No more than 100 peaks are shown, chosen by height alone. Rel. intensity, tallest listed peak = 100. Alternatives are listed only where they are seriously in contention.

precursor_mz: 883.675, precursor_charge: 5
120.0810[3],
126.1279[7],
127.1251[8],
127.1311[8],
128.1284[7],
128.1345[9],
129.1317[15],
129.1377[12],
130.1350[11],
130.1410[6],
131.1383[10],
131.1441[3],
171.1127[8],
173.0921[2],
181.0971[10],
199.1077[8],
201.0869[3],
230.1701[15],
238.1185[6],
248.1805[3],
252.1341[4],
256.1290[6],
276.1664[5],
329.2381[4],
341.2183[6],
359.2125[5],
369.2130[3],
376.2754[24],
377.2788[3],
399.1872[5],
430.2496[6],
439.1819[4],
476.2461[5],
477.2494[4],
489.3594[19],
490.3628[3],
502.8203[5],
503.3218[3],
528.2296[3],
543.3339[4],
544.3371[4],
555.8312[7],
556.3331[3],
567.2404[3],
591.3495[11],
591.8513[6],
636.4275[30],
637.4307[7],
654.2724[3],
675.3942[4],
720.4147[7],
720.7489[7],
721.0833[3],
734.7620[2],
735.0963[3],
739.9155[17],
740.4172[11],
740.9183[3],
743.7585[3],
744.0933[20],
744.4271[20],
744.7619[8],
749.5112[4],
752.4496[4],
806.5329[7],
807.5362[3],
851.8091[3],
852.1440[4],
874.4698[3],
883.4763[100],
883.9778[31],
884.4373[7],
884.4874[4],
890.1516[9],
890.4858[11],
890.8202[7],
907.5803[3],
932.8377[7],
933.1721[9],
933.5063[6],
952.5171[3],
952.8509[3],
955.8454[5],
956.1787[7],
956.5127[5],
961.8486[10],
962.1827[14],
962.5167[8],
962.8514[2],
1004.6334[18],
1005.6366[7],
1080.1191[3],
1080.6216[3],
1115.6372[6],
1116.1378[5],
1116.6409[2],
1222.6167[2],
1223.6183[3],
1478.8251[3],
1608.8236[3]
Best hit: (tmt)-EAPPK(tmt)EAPAEPPK(tmt)EAPPEDQSPTAEEPTGIFLK(tmt) (99%)
Elemental formula: C188[13C]16H321N41[15N]4O62
Theoretical neutral mass: 4413.3767 Da
Backbone bonds with an ion: 19 of 32
Protein: Myosin-binding protein C, fast-type (MYBPC2, A0A9L0SFH1)
Taxon: Equus caballus
Measured neutral mass: 4413.339 Da
Stretches of unproven order: P3-E6, P8-A9, P11-E14, P16-E18, P22-E26
Matched peaks:
* 376.2754 = y1 +K(tmt)
* 489.3594 = y2 +L
* 636.4275 = y3 +F
* 749.5112 = y4 +I
* 806.5329 = y5 +G
* 907.5803 = y6 +T
* 1004.6334 = y7 +P
* 502.8203 = y7++
* 359.2125 = b1 +(tmt)-E
* 430.2496 = b2 +A
* 555.8312 = b6++
* 591.3495 = b7++ +A
* 675.3942 = b9++ +PA
* 1478.8251 = b10 +E
* 739.9155 = b10++
* 1080.1191 = b14++
* 720.4147 = b14+++
* 1115.6372 = b15++ +A
* 744.0933 = b15+++
* 851.8091 = b18+++ +PPE
* 890.1516 = b19+++ +D
* 932.8377 = b20+++ +Q
* 961.8486 = b21+++ +S
* 1608.8236 = y26-NH3++
* 171.1127 = int(GI)
* 173.0921 = int(TA)
* 181.0971 = int(PT-H2O)
* 199.1077 = int(PT)
* 201.0869 = int(EA)
* 238.1185 = int(PTG-H2O)
* 256.1290 = int(PTG)
* 369.2130 = int(PTGI)
* 399.1872 = int(PTAE)
* 439.1819 = int(PPED)
* 528.2296 = int(PTAEE)
* 567.2404 = int(PPEDQ)
* 654.2724 = int(PPEDQS)
* 752.4496 = int(PPK(tmt)EA)
* 120.0810 = immonium F
* 230.1701 = whole tag
* 126.1279 = reporter
* 127.1251 = reporter
* 127.1311 = reporter
* 128.1284 = reporter
* 128.1345 = reporter
* 129.1317 = reporter
* 129.1377 = reporter
* 130.1350 = reporter
* 130.1410 = reporter
* 131.1383 = reporter
* 131.1441 = reporter
* 377.2788 = y1 isotope
* 490.3628 = y2 isotope
* 503.3218 = y7++ isotope
* 556.3331 = b6++ isotope
* 591.8513 = b7++ isotope
* 637.4307 = y3 isotope
* 720.7489 = b14+++ isotope
* 721.0833 = b14+++ 2nd isotope
* 740.4172 = b10++ isotope
* 740.9183 = b10++ 2nd isotope
* 744.4271 = b15+++ isotope
* 744.7619 = b15+++ 2nd isotope
* 807.5362 = y5 isotope
* 852.1440 = b18+++ isotope
* 890.4858 = b19+++ isotope
* 890.8202 = b19+++ 2nd isotope
* 933.1721 = b20+++ isotope
* 933.5063 = b20+++ 2nd isotope
* 962.1827 = b21+++ isotope
* 962.5167 = b21+++ 2nd isotope
* 962.8514 = b21+++ 3rd isotope
* 1005.6366 = y7 isotope
* 1080.6216 = b14++ isotope
* 1116.1378 = b15++ isotope
* 1116.6409 = b15++ 2nd isotope

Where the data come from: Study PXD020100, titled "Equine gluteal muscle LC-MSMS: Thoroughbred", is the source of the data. Taxon: Equus caballus. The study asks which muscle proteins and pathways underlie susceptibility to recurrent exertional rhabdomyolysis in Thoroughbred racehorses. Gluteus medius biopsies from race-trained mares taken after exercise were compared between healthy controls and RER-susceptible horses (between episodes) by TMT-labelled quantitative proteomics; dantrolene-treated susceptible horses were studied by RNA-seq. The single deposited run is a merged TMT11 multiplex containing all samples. Conditions of this sample: strain: Thoroughbred; material: gluteus medius muscle; mixed groups: 5 RER-susceptible and 5 control horses in one TMT11 multiplex. Proteins were subjected to digestion with trypsin. The instrument in this experiment was Q Exactive HF.